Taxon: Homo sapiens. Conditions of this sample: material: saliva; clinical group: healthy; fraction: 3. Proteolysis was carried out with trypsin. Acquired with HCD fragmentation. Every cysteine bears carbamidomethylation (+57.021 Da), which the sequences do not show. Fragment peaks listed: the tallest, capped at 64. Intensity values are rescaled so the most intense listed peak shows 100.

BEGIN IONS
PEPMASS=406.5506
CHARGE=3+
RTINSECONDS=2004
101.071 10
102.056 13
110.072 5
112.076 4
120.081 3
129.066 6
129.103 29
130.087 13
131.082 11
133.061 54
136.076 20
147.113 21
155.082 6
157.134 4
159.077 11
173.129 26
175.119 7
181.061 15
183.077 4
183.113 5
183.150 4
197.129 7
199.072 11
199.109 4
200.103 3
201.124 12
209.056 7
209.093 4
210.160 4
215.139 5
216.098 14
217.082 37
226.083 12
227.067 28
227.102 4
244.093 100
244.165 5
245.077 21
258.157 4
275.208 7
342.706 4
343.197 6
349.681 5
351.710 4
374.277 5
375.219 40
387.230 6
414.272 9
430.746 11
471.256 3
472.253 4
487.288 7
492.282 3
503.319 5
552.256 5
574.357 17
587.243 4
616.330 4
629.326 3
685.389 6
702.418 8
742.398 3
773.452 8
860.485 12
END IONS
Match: DELSAQAEVKK (99%)
Chemical formula: C51H88N14O20; Monoisotopic mass: 1216.6299 Da; Error: +0.0 ppm; Bond coverage: 9 of 10
Matched peaks: 101.071 imm Q, 102.056 imm E, 129.103 y1-H2O, 130.087 y1-NH3, 147.113 y1, 217.082 a2, 227.067 b2-H2O, 245.077 b2, 275.208 y2, 342.706 y6-H2O²⁺, 343.197 y6-NH3²⁺, 351.710 y6²⁺, 374.277 y3, 387.230 y7²⁺, 430.746 y8²⁺, 487.288 y9²⁺, 503.319 y4, 574.357 y5, 685.389 y6-NH3, 702.418 y6, 773.452 y7, 860.485 y8